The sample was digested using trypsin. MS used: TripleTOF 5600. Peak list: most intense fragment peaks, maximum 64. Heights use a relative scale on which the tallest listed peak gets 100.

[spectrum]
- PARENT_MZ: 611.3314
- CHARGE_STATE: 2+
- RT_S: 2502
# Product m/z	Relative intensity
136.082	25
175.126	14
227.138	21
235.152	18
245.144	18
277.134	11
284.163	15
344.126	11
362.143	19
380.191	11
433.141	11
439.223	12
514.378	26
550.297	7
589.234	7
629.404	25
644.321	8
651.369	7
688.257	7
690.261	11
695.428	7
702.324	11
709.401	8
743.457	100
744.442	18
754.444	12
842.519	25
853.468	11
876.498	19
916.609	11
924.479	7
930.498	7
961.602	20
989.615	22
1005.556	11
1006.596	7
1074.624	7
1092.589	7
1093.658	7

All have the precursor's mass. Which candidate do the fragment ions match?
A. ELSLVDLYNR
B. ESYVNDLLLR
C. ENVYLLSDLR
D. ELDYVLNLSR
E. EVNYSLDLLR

Option B. How many b and y ions match? 2 for A, 7 for B, 2 for C, 2 for D and 3 for E.

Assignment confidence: firm
Peak identities: y6 (743.457), y4 (514.378), y7 (842.519), y5 (629.404), b3-H2O (362.143), y1 (175.126), b6-H2O (690.261), y8 (1005.556), y9-H2O (1074.624), y9 (1092.589)